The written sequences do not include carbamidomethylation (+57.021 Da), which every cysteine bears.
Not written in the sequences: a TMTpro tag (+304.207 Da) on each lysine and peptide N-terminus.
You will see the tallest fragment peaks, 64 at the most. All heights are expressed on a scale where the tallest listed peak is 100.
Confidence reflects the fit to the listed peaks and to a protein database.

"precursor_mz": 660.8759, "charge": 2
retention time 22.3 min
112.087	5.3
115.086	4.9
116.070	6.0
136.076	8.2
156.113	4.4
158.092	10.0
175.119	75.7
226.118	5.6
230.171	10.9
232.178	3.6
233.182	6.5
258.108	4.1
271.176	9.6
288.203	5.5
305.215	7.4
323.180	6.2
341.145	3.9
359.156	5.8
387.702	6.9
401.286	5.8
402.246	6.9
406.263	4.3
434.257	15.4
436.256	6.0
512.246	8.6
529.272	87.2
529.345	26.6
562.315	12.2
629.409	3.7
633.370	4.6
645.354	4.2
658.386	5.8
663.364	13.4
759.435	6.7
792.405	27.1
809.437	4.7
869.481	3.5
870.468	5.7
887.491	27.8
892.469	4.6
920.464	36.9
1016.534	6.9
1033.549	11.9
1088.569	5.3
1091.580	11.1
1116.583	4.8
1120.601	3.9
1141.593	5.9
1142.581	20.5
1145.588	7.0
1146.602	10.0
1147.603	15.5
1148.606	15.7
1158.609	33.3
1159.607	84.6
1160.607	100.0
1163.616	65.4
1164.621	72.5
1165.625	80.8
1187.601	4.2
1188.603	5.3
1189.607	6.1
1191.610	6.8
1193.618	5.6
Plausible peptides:
1. EQTEQILR, 99%
Calculated monoisotopic mass: 1319.7370 Da
Intensity explained: 31%
Bonds covered: 7 of 7
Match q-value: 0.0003
Protein's organism: Homo sapiens
Neutral mass: 1319.737 Da
Stretches of unproven order: none
Annotated peaks: immonium R-NH3 (112.087), y1-NH3+ (158.092), y1+ (175.119), y2-NH3+ (271.176), y2+ (288.203), intact tag (305.215), int QTE-H2O (341.145), int QTE (359.156), y3+ (401.286), a1+ (406.263), b1+ (434.257), y4+ (529.345), b2+ (562.315), b3-H2O+ (645.354), y5+ (658.386), b3+ (663.364), y6+ (759.435), b4+ (792.405), y7-H2O+ (869.481), y7-NH3+ (870.468), y7+ (887.491), a5+ (892.469), b5+ (920.464), b6+ (1033.549)

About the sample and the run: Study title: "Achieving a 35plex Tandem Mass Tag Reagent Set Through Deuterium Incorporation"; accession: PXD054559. The material is from Homo sapiens. Conditions of this sample: material: cells. Cleavage enzyme: trypsin. Ions fragmented via HCD.